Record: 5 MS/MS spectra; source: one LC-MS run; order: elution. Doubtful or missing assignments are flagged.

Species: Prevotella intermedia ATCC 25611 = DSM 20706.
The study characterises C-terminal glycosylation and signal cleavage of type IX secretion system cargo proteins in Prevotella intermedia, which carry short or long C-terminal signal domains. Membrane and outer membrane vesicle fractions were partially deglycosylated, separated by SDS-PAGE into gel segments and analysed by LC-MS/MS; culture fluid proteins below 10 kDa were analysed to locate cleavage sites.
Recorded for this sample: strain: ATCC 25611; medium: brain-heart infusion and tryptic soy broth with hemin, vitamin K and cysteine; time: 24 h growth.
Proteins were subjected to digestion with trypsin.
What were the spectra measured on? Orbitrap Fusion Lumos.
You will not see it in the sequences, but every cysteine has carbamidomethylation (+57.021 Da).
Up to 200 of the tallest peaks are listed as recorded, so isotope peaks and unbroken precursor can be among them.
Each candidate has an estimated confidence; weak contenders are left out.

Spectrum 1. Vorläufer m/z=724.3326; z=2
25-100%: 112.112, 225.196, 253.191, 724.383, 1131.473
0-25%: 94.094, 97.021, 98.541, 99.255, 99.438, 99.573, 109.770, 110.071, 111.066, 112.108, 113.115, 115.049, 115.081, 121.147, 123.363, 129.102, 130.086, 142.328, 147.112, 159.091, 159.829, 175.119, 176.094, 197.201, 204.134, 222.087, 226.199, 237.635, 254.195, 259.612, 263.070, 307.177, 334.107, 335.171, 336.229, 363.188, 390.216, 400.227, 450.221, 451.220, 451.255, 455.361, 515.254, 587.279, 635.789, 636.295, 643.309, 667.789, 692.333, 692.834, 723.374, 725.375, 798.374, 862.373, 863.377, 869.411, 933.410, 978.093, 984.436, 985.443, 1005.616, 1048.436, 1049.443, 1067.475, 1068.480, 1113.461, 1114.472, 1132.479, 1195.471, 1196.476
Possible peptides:
1) [Acetyl]-ILMDAGAM[Oxidation]HSTDK	likely, 65%
Observed mass: 1446.651 Da
Marked peaks: y1 +K at 147.11, y3 +TD at 363.19, y4 +S at 450.22, y5 +H at 587.28, y8 +GAM[Oxidation] at 862.37, y9 +A at 933.41, y10 +D at 1048.44, b3 +[Acetyl]-ILM at 400.23, b4 +D at 515.25, b6 +AG at 643.31, y1-H2O at 129.10, y1-NH3 at 130.09, y8-CH4SO at 798.37, y9-CH4SO at 869.41, y10-CH4SO at 984.44, b10-H2O at 1067.48, prec-CH4SO 2+ at 692.33, Imm-H at 110.07, y4 iso1 at 451.22, prec-CH4SO 2+ iso1 at 692.83, y8 iso1 at 863.38, y10-CH4SO iso1 at 985.44, y10 iso1 at 1049.44, b10-H2O iso1 at 1068.48

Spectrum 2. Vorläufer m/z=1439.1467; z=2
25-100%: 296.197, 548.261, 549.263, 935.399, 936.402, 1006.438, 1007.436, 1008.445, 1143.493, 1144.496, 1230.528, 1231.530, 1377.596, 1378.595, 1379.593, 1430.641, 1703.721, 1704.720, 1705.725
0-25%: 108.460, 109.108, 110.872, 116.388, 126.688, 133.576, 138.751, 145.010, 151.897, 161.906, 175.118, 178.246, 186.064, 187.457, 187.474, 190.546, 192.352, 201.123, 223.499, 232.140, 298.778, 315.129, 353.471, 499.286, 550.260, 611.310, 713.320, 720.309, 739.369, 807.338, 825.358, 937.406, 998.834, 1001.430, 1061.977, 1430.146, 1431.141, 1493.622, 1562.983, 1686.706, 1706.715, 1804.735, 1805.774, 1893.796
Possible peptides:
1) VTIANEQMQSAPNN[Deamidated]FSHAGASGDCGVGR picked at isotope +1	likely, 75%
2) VTIANEQMQSAPN[Deamidated]NFSHAGASGDCGVGR picked at isotope +1	long shot, 10%
3) VTIANEQMQSAPNNFSHAGASGDCGVGR picked at isotope +2	long shot, 10%
The extra dalton could be deamidation or an isotope peak.
Observed mass: 2876.279 Da (M+1 peak)
Marked peaks under the best match: y1 +R at 175.12, y2 +G at 232.14, y5 +CGV at 548.26, y7 +GD at 720.31, y8 +S at 807.34, y10 +GA at 935.40, y11 +A at 1006.44, y12 +H at 1143.49, y13 +S at 1230.53, y14 +F at 1377.60, y17 +PNN[Deamidated] at 1703.72, b2 +VT at 201.12, b5 +IAN at 499.29, y17-NH3 at 1686.71, b3-H2O at 296.20, b7-NH3 at 739.37, internal ANE at 315.13, y5 iso1 at 549.26, y10 iso1 at 936.40, y10 iso2 at 937.41, y11 iso1 at 1007.44, y11 iso2 at 1008.45, y12 iso1 at 1144.50, y13 iso1 at 1231.53, y14 iso1 at 1378.60, y14 iso2 at 1379.59, y17 iso1 at 1704.72, y17 iso2 at 1705.73, y17 iso3 at 1706.72

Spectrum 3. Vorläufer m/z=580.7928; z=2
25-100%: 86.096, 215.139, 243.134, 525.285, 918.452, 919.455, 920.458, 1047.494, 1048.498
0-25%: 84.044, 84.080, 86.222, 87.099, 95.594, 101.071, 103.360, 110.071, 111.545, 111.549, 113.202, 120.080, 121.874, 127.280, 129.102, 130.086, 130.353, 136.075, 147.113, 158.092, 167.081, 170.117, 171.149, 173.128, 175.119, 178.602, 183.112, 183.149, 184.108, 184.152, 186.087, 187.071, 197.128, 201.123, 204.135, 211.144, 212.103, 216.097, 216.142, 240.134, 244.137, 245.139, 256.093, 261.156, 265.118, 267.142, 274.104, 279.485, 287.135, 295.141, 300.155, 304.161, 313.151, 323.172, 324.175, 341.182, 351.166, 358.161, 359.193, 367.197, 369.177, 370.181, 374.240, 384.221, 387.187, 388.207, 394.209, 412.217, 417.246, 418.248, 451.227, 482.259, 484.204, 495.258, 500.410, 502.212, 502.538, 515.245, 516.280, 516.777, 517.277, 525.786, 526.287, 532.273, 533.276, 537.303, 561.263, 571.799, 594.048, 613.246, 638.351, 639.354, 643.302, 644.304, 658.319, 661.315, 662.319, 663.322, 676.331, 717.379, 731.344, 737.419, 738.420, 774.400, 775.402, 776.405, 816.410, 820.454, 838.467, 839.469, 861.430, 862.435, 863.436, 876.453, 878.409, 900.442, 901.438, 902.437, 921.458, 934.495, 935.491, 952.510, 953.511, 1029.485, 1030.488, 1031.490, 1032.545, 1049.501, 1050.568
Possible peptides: no confident match
Observed mass: 1159.571 Da

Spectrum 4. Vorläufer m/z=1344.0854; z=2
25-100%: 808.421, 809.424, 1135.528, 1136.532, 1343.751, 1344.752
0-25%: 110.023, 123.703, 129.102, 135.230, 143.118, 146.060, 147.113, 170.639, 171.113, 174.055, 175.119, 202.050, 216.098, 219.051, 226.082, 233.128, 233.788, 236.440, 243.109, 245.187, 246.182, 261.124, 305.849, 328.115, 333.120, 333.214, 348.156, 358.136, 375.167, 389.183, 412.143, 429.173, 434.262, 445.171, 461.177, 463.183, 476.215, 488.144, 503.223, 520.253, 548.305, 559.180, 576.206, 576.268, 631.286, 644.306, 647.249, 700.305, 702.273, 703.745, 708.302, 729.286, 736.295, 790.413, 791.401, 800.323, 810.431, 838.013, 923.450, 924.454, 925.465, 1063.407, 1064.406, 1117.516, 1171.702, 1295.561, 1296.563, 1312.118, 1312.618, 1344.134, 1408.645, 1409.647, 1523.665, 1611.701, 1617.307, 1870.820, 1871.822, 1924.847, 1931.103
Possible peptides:
1) AVW[Dioxidation]NQDAPYSDLCPDDPYNTSVK	very likely, 90%
Formula: C116H167N29O43S
Calculated monoisotopic mass: 2686.1493 Da
Error: +2.6 ppm
Share of listed intensity explained: 70%
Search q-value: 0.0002
Observed mass: 2686.156 Da
Marked peaks: y1 +K at 147.11, y2 +V at 246.18, y3 +S at 333.21, y4 +T at 434.26, y5 +N at 548.31, y7 +PY at 808.42, y8 +D at 923.45, y10 +PD at 1135.53, y11 +C at 1295.56, y12 +L at 1408.65, y13 +D at 1523.67, y16 +PYS at 1870.82, b2 +AV at 171.11, b3 +W[Dioxidation] at 389.18, b4 +N at 503.22, b5 +Q at 631.29, y1-H2O at 129.10, y7-H2O at 790.41, y7-NH3 at 791.40, y10-H2O at 1117.52, y17-NH3 at 1924.85, b6-NH3 at 729.29, b7-NH3 at 800.32, a2 at 143.12, internal NT at 216.10, internal PY-CO at 233.13, internal NQ at 243.11, internal PY at 261.12, internal PDD at 328.12, internal W[Dioxidation]N at 333.12, internal PYS at 348.16, internal NQD at 358.14, internal PYN at 375.17, internal NQDA at 429.17, internal W[Dioxidation]NQ at 461.18, internal PYSD at 463.18, internal PYNT at 476.22, internal CPDD at 488.14, internal W[Dioxidation]NQD at 576.21, internal PYSDL at 576.27, internal PDDPYN at 702.27, internal PYSDLC at 736.30, y7 iso1 at 809.42, y7 iso2 at 810.43, y8 iso1 at 924.45, y8 iso2 at 925.47, y10 iso1 at 1136.53, y11 iso1 at 1296.56, y12 iso1 at 1409.65, y16 iso1 at 1871.82

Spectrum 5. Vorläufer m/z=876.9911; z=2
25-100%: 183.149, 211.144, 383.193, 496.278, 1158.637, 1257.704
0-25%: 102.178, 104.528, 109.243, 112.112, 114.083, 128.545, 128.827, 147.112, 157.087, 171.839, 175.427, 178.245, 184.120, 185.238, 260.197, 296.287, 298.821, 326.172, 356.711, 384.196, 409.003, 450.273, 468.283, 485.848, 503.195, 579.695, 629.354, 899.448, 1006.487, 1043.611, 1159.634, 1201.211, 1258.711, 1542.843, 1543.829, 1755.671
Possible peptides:
1) [Delta:H(2)C(2)]-IADGLVDLDEANKILK	very likely, 85%
Calculated monoisotopic mass: 1751.9669 Da
Error: +0.4 ppm
Share of listed intensity explained: 68%
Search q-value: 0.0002
Observed mass: 1751.968 Da
Marked peaks: y1 +K at 147.11, y2 +L at 260.20, y9 at 1043.61, y10 +D at 1158.64, y11 +V at 1257.70, y11 2+ at 629.35, y14 +DGL at 1542.84, b2 +[Delta:H(2)C(2)]-IA at 211.14, b3 +D at 326.17, b4 +G at 383.19, b5 +L at 496.28, a1 at 112.11, a2 at 183.15, a5 at 468.28, b4 iso1 at 384.20, y10 iso1 at 1159.63, y11 iso1 at 1258.71